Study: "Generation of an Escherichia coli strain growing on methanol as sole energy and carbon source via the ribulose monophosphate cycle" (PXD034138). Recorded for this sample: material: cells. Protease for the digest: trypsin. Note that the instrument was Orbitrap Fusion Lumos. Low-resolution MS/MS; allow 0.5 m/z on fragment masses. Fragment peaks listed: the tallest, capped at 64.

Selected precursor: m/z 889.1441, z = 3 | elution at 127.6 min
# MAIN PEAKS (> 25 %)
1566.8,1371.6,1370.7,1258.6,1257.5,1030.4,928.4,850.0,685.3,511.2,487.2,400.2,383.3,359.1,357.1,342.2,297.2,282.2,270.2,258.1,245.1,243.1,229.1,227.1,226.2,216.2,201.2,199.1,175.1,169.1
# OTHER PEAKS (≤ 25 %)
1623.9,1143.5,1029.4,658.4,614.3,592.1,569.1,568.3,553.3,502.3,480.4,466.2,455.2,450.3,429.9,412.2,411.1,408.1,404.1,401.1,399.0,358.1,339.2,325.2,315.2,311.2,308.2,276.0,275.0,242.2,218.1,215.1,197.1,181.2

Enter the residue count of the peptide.
Number of residues: 25.

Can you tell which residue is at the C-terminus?
R = arginine.

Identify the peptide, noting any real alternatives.
LLIDIC(+57.02)GGEAGPVIDITNEATLPKR (98%)

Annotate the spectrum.
227.1 [b2]; 199.1 [a2]; 400.2 [y3]; 175.1 [y1]; 1257.5 [y11]; 1370.7 [y12]; 1258.6 [y11 13C]; 928.4 [y8]; 685.3 [y6]; 1566.8 [y14]; 1371.6 [y12 13C]; 1029.4 [y9]; 455.2 [b4]; 308.2 [y5^2]; 1623.9 [y15]; 568.3 [b5]; 614.3 [y5]; 401.1 [y3 13C]

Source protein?
Phenylalanine--tRNA ligase beta subunit (pheT, Q8XE32), residues 379 to 403.

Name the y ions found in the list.
y1, y3, y5, y6, y8, y9, y11, y12, y14 and y15.

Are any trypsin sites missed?
Uncut after K24; total 1.